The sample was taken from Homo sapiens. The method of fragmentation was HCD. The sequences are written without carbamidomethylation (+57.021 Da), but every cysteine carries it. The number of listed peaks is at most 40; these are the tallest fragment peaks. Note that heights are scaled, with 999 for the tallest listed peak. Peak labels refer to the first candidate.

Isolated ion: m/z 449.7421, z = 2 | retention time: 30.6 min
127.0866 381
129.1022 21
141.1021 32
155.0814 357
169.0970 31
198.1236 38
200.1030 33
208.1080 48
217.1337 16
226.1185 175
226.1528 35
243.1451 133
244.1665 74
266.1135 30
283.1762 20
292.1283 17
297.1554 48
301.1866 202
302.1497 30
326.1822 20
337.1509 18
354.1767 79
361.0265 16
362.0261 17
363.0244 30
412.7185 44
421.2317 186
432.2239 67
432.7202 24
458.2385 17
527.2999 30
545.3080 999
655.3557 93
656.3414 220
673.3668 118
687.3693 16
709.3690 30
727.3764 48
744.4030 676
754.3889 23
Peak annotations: 244.1665 is y2 +PK, 301.1866 is y3 +G, 545.3080 is y5 +PF, 673.3668 is y6 +Q, 744.4030 is y7 +A, 421.2317 is y8^2 +P, 155.0814 is b2 +GP, 226.1185 is b3 +A, 354.1767 is b4 +Q, 129.1022 is y1-H2O, 226.1528 is y2-H2O, 283.1762 is y3-H2O, 656.3414 is y6-NH3, 727.3764 is y7-NH3, 412.7185 is y8-NH3^2, 208.1080 is b3-H2O, 337.1509 is b4-NH3, 127.0866 is a2, 198.1236 is a3, 326.1822 is a4, 141.1021 is PA-CO internal, 169.0970 is PA internal, 200.1030 is AQ internal, 297.1554 is PAQ internal, 302.1497 is PFG internal
Top candidate: GPAQPFGPK
Reliability: 99%
Modifications: none
Error: -1.3 ppm
Intensity explained: 88%
Bonds covered: 6 of 8
From protein: ETS translocation variant 4 (ETV4, P43268)
Position in protein: 471-479
Taxon: Homo sapiens
Order not shown by the fragments: P5-F6, P8-K9